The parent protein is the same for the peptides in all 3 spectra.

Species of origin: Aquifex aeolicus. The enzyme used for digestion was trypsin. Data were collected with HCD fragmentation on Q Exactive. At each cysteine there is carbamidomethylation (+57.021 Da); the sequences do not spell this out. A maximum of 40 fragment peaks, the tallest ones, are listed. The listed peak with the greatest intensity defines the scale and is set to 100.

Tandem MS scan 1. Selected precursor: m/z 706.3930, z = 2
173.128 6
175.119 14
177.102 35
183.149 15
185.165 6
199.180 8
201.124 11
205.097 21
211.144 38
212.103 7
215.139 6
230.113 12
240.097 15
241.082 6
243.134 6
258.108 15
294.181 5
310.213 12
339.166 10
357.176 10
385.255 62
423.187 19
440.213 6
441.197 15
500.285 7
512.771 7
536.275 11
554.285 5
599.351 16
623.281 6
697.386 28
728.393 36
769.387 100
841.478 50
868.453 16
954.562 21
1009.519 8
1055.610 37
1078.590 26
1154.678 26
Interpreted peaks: 175.119 [y1] | 385.255 [y3] | 500.285 [y4] | 599.351 [y5] | 728.393 [y6] | 841.478 [y7] | 954.562 [y8] | 1055.610 [y9] | 1154.678 [y10] | 258.108 [b2] | 357.176 [b3] | 240.097 [b2-H2O] | 241.082 [b2-NH3] | 339.166 [b3-H2O] | 440.213 [b4-H2O] | 441.197 [b4-NH3] | 554.285 [b5-NH3] | 1009.519 [b9-H2O] | 230.113 [a2] | 697.386 [parent-H2O++] | 173.128 [int VT-CO] | 183.149 [int PL-CO] | 201.124 [int VT] | 211.144 [int PL] | 215.139 [int TL] | 243.134 [int LE]
Interpretation: QEVTLLEVDPLR [99%]

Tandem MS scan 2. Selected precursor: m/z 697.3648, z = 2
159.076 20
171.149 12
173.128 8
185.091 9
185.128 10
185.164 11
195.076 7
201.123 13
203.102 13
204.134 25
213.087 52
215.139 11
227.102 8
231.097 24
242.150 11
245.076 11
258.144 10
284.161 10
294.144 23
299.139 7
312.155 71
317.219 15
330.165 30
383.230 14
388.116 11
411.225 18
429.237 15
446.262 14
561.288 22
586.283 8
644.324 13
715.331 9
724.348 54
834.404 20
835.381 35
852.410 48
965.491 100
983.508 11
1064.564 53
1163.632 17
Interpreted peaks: 204.134 [y2] | 317.219 [y3] | 446.262 [y4] | 561.288 [y5] | 724.348 [y6] | 852.410 [y7] | 965.491 [y8] | 1064.564 [y9] | 1163.632 [y10] | 231.097 [b2] | 330.165 [b3] | 429.237 [b4] | 834.404 [y7-H2O] | 835.381 [y7-NH3] | 213.087 [b2-H2O] | 312.155 [b3-H2O] | 411.225 [b4-H2O] | 203.102 [a2] | 173.128 [int TV-CO] | 201.123 [int TV] | 242.150 [int LQ] | 245.076 [int DE]
Interpretation: ETVVLQYDELGK [99%]

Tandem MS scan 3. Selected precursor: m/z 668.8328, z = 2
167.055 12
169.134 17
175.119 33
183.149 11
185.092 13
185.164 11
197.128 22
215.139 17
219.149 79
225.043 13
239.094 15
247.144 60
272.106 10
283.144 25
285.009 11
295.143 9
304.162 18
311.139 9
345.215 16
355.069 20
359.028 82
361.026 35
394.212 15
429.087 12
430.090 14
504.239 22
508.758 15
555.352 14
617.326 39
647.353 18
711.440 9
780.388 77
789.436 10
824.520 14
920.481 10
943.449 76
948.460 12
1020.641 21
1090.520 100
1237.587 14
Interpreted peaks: 175.119 [y1] | 304.162 [y2] | 504.239 [y4] | 617.326 [y5] | 780.388 [y6] | 943.449 [y7] | 1090.520 [y8] | 1237.587 [y9] | 247.144 [b2] | 394.212 [b3] | 219.149 [a2] | 283.144 [int FY-CO] | 295.143 [int FF] | 311.139 [int FY]
Interpretation: VFFYYLAEER [99%]

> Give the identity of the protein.
PSP1 C-terminal domain-containing protein (aq_1527, O67487).

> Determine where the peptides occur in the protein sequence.
VFFYYLAEER (111-120), QEVTLLEVDPLR (227-238), ETVVLQYDELGK (239-250).

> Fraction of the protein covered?
In residues: 34 of 296, or 11%.